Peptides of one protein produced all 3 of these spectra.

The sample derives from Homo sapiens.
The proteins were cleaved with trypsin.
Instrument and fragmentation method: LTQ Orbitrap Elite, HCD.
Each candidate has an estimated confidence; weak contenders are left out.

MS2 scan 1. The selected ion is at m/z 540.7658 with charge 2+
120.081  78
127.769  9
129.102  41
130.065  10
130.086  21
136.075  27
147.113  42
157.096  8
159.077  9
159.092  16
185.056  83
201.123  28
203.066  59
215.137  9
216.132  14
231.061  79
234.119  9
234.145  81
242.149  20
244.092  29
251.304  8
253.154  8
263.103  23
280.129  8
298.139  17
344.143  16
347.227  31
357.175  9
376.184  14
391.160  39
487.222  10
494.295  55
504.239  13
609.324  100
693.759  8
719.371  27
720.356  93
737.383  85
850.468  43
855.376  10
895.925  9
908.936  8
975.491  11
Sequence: DDLQDFLSK - confident, 99%
Peaks accounted for: y1 (147.113), y2 (234.145), y3 (347.227), y4 (494.295), y5 (609.324), y6 (737.383), y7 (850.468), b2 (231.061), b3 (344.143), y1-H2O (129.102), y1-NH3 (130.086), y2-H2O (216.132), y6-H2O (719.371), y6-NH3 (720.356), a2 (203.066), internal LS (201.123), internal LQ (242.149), internal QD (244.092), internal DF (263.103), internal DLQ (357.175), internal DFL (376.184), internal QDF (391.160), immonium F (120.081)

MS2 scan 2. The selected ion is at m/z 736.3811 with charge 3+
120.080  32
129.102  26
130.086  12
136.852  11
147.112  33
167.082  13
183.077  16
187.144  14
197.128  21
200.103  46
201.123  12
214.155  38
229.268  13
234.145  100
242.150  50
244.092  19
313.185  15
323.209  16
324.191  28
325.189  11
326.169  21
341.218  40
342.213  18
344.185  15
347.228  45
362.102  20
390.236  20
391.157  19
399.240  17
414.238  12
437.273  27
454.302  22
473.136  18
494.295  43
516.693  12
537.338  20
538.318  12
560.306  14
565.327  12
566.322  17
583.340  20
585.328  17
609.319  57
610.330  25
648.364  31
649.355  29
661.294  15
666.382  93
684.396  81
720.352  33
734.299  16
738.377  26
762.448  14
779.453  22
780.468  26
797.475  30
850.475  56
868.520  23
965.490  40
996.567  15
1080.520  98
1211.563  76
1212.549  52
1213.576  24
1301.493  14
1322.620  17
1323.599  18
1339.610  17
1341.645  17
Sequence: QLVLETLAQMDDLQDFLSK - confident, 99%
Peaks accounted for: y1 (147.112), y2 (234.145), y3 (347.228), y4 (494.295), y5 (609.319), y7 (850.475), y8 (965.490), y9 (1080.520), y10 (1211.563), y11 (1339.610), b2 (242.150), b3 (341.218), b4 (454.302), b5 (583.340), b6 (684.396), b7 (797.475), b8 (868.520), b9 (996.567), y1-H2O (129.102), y1-NH3 (130.086), y6-NH3 (720.352), b3-H2O (323.209), b3-NH3 (324.191), b4-NH3 (437.273), b5-H2O (565.327), b5-NH3 (566.322), b6-H2O (666.382), b7-H2O (779.453), a2 (214.155), internal AQ (200.103), internal LS (201.123), internal QD (244.092), internal LAQ (313.185), internal MDD (362.102), internal QDF (391.157), immonium F (120.080)

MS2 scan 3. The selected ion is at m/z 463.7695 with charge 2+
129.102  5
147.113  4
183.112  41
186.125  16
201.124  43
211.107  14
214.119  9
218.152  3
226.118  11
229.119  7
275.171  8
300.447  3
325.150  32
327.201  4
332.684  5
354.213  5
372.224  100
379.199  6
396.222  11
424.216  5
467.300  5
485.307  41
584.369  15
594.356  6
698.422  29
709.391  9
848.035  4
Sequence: EVNVLPGAK - confident, 99%
Peaks accounted for: y1 (147.113), y2 (218.152), y3 (275.171), y4 (372.224), y5 (485.307), y6 (584.369), y7 (698.422), b2 (229.119), b7 (709.391), y1-H2O (129.102), y4-H2O (354.213), b2-H2O (211.107), b3-H2O (325.150), b4-H2O (424.216), a2 (201.124), internal VN-CO (186.125), internal VN (214.119), internal PGA (226.118), internal NVL (327.201)

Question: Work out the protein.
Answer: Inter-alpha-trypsin inhibitor heavy chain H2 (ITIH2, P19823).

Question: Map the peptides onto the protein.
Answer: EVNVLPGAK (168-176), QLVLETLAQMDDLQDFLSK (553-571), DDLQDFLSK (563-571).

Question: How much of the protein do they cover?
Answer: In residues: 28 of 946, or 3%.